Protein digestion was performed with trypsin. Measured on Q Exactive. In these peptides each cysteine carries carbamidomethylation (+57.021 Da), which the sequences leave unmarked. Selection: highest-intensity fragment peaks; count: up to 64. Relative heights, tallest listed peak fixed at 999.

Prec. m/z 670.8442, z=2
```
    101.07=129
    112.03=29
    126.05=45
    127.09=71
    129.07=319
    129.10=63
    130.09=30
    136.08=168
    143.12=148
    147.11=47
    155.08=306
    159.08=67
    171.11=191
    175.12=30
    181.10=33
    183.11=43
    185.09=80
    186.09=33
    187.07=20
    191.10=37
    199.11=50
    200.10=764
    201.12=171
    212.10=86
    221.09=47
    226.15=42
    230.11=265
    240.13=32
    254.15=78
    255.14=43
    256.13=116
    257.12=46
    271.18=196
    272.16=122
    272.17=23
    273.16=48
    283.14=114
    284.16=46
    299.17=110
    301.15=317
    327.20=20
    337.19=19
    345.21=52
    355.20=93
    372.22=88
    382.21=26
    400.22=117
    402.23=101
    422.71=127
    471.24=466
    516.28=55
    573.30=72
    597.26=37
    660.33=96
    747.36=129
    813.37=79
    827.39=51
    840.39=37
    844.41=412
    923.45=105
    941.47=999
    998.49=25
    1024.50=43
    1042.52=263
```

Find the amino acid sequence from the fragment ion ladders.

With a charge of 2+, the precursor at m/z 670.8442 amounts to 1339.674 Da as a neutral molecule.

y ladder (C-terminus first), start = water + proton (19.018):
y1 147.11: +128.09 = K
y3 345.21: +198.10 = maybe P + T; order not shown
y4 402.23: +57.02 = G
y5 516.28: +114.05 = N
y6 573.30: +57.02 = G
y7 660.33: +87.03 = S
y8 747.36: +87.03 = S
y9 844.41: +97.05 = P
y10 941.47: +97.06 = P
y11 1042.52: +101.05 = T
Step from the final y ion to the whole peptide (MH+): 298.16 = a gap, left open

b series | from N-terminus | start H+ (1.007):
b? 129.07: +128.06 = maybe Q, or A + G; order not shown
b? 200.10: +71.03 = A
b? 299.17: +99.07 = V
b? 400.22: +101.05 = T

So far the sequence reads [gap 128.06]AVTPPSSGNG[gap 198.10]K, with masses in place of the unread parts.

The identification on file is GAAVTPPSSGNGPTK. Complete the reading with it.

GA accounts for the 128.06 gap (calc. 128.059).
PT accounts for the 198.10 gap (calc. 198.100).
Peptide mass: 1339.673 Da (calculated).

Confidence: 99%
Fragment matches: a2 = 101.07, internal GP-CO = 127.09, b2 = 129.07, y1-H2O = 129.10, y1-NH3 = 130.09, internal AV-CO = 143.12, y1 = 147.11, internal GP = 155.08, internal AV = 171.11, internal TP-H2O = 181.10, internal VT-H2O = 183.11, internal PS = 185.09, internal TP = 199.11, b3 = 200.10, internal VT = 201.12, internal AVT-H2O = 254.15, internal GPT = 256.13, a4 = 271.18, internal AVT = 272.16, b4 = 299.17, y3-H2O = 327.20, y3 = 345.21, a5 = 372.22, b5-H2O = 382.21, b5 = 400.22, y4 = 402.23, y9^2 = 422.71, y10^2 = 471.24, y5 = 516.28, y6 = 573.30, y7 = 660.33, y8 = 747.36, y9-NH3 = 827.39, y9 = 844.41, y10-H2O = 923.45, y10 = 941.47, y11-H2O = 1024.50, y11 = 1042.52